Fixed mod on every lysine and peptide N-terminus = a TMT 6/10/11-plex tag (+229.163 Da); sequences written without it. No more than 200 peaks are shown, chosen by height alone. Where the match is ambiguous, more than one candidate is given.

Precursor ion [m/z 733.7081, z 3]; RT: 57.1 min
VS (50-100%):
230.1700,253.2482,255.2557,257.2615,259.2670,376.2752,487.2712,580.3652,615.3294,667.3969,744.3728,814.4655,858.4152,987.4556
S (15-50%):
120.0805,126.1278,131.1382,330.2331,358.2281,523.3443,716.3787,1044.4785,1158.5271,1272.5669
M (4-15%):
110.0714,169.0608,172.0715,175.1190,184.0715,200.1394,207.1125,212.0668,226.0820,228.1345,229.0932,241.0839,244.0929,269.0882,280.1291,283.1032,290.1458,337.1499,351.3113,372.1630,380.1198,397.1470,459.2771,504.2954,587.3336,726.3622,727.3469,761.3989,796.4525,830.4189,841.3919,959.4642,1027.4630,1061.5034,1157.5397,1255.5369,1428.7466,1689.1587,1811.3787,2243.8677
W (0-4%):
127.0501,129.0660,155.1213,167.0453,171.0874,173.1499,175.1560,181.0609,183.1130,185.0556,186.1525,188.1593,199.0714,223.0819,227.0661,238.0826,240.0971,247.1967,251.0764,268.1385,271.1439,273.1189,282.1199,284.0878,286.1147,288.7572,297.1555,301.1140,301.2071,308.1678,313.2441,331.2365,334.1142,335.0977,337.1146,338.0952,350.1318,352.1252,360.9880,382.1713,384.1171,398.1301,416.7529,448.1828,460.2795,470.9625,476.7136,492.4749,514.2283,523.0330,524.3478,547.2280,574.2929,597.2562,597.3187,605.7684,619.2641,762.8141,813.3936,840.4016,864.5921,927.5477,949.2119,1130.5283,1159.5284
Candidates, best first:
* QEQENEGNNIFSGFK (prob. 99%)
Modifications: only the fixed ones | Chemical formula: C90[13C]8H149N23[15N]2O32 | Monoisotopic mass: 2198.1010 Da | Share of listed intensity explained: 63% | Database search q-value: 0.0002 | Observed mass: 2198.102 Da
Peak labels:
- 376.2752: y1 +K
- 523.3443: y2 +F
- 580.3652: y3 +G
- 667.3969: y4 +S
- 814.4655: y5 +F
- 927.5477: y6 +I
- 358.2281: b1 +Q
- 487.2712: b2 +E
- 615.3294: b3 +Q
- 744.3728: b4 +E
- 858.4152: b5 +N
- 987.4556: b6 +E
- 1044.4785: b7 +G
- 1158.5271: b8 +N
- 1272.5669: b9 +N
- 796.4525: y5-H2O
- 597.3187: b3-H2O
- 726.3622: b4-H2O
- 727.3469: b4-NH3
- 840.4016: b5-H2O
- 841.3919: b5-NH3
- 1255.5369: b9-NH3
- 330.2331: a1
- 459.2771: a2
- 587.3336: a3
- 716.3787: a4
- 830.4189: a5
- 959.4642: a6
- 1130.5283: a8
- 172.0715: int GN
- 200.1394: int NI-CO
- 226.0820: int EN-H2O
- 228.1345: int NI
- 229.0932: int NN
- 244.0929: int EN
- 283.1032: int NEG-H2O
- 286.1147: int GNN
- 301.1140: int NEG
- 120.0805: F immonium
- 230.1700: whole tag
- 126.1278: reporter ion
- 131.1382: reporter ion
- 331.2365: a1 M+1
- 460.2795: a2 M+1
- 524.3478: y2 M+1
- 1159.5284: b8 M+1

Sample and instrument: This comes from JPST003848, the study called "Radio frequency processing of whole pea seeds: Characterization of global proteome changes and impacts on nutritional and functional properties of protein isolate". Biological source: Lathyrus oleraceus subsp. oleraceus. Proteolysis was carried out with trypsin. The instrument in this experiment was Q Exactive.